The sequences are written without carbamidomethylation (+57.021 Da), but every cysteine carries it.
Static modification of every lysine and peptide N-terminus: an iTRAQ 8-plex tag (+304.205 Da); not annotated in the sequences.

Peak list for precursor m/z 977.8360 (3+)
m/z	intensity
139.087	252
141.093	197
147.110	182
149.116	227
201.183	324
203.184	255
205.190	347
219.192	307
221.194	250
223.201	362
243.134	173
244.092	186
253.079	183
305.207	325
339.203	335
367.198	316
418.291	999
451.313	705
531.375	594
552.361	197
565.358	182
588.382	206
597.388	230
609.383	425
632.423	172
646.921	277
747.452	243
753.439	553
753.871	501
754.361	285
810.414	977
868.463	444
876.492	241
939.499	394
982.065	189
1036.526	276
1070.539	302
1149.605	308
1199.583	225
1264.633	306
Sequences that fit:
  IITDECLDQNLLEMADGSGTK (prob. 0.99)
Elemental formula: C109[13C]14H207N31[15N]2O44S2
Calculated mass: 2930.4826 Da
Explained intensity: 50%
Bond coverage: 16 of 20
Precursor neutral mass: 2930.486 Da
Residues the ladder does not order: Q9-L12, G17-S18
Annotation:
y1 +K 451.31
y2 +T 552.36
y3 +G 609.38
y5 +GS 753.44
y6 +D 868.46
y7 +A 939.50
y8 +M 1070.54
y9 +E 1199.58
b1 +I 418.29
b2 +I 531.38
b3 +T 632.42
b4 +D 747.45
b5 +E 876.49
b6 +C 1036.53
b7 +L 1149.61
b8 +D 1264.63
int(LE) 243.13
int(DQ) 244.09

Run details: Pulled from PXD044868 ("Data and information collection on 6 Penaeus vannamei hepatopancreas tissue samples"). Source species: Penaeus vannamei. The protease used was trypsin. Spectra were acquired on Q Exactive HF.